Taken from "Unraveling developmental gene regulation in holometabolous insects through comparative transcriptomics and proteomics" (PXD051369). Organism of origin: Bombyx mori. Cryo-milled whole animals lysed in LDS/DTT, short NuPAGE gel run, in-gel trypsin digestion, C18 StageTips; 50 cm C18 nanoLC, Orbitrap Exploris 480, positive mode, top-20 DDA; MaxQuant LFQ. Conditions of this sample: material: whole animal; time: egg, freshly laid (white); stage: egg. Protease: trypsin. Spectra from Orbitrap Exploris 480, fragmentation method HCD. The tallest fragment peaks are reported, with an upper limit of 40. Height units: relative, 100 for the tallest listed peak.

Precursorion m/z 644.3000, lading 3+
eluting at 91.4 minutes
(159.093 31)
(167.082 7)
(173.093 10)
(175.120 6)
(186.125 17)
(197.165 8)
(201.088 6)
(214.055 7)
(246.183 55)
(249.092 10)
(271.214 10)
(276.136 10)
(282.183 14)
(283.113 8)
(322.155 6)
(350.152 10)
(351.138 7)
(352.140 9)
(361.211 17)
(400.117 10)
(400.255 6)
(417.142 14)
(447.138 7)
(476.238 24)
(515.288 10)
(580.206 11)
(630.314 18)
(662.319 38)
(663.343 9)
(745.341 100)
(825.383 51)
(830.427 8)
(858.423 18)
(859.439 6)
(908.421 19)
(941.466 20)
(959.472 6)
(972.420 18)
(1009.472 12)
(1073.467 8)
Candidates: {"K[Carbamidomethyl]ITDDDLTM[Oxidation]YWDDVK": "70%", "[Carbamidomethyl]-KITDDDLTM[Oxidation]YWDDVK": "20%"}
Too few site-determining ions to place the modification firmly.
Observed mass: 1929.878 Da
Identified fragments (top candidate): 246.183 [y2], 361.211 [y3], 476.238 [y4], 662.319 [y5], 825.383 [y6], 972.420 [y7], 1073.467 [y8], 400.255 [b3], 515.288 [b4], 630.314 [b5], 745.341 [b6], 858.423 [b7], 959.472 [b8], 908.421 [y7-CH4SO], 1009.472 [y8-CH4SO], 282.183 [b2-NH3], 941.466 [b8-H2O], 271.214 [a2], 830.427 [a7], 249.092 [internal TM[Oxidation]], 322.155 [internal YW-CO], 350.152 [internal YW], 417.142 [internal WDD], 447.138 [internal TDDD], 580.206 [internal YWDD], 159.093 [W immonium]